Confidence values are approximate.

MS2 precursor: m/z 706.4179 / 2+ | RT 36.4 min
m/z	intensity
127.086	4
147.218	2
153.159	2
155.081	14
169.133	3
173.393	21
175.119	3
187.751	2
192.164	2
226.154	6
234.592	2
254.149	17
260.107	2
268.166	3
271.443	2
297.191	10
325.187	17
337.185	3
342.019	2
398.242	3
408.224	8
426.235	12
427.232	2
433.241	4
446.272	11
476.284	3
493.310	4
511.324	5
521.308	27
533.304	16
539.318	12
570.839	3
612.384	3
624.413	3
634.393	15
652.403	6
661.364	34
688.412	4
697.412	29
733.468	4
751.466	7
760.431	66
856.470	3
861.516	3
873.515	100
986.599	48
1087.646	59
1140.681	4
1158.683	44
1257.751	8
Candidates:
#1 GPVATILVQSGTLR, probability 0.99
Mods: none
Formula: C62H110N18O19
Theoretical neutral mass: 1410.8195 Da
Precursor error: +1.3 ppm
Intensity explained: 89%
Bonds covered: 10 of 13
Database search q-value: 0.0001
Taxon: Ferrimicrobium acidiphilum
Order not shown by the fragments: G1-P2, G11-L13
Explained peaks:
127.09 → a(2)
155.08 → b(2)
175.12 → y(1)
226.15 → a(3)
254.15 → b(3)
268.17 → int PVA
297.19 → a(4)
325.19 → b(4)
398.24 → a(5)
408.22 → b(5)-H2O
426.24 → b(5)
446.27 → y(4)
511.32 → a(6)
521.31 → b(6)-H2O
533.30 → y(5)
539.32 → b(6)
570.84 → y(11)-H2O(2+)
634.39 → b(7)-H2O
652.40 → b(7)
661.36 → y(6)
697.41 → precursor-H2O(2+)
751.47 → b(8)
760.43 → y(7)
861.52 → b(9)-H2O
873.52 → y(8)
986.60 → y(9)
1087.65 → y(10)
1140.68 → y(11)-H2O
1158.68 → y(11)
1257.75 → y(12)

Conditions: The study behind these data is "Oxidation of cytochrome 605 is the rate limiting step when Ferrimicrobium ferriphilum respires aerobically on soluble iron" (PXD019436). Sample origin: Ferrimicrobium acidiphilum DSM 19497. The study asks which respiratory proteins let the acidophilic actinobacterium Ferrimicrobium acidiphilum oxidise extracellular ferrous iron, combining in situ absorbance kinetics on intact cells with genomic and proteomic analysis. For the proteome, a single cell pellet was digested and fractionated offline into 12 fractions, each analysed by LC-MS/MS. Cells lysed in 1% SDS with sonication, reduced with TCEP, alkylated with iodoacetamide, chloroform-methanol precipitated, trypsin digested, SepPak cleaned, basic reverse phase fractionated into 12 fractions; nano C18 LC on Orbitrap Fusion, DDA HCD. Conditions of this sample: run type: fraction series; strain: DSM 19497; material: cells; fraction: basic reverse phase fraction 04. For digestion, trypsin was used. Mass spectrometer Orbitrap Fusion, fragmentation HCD.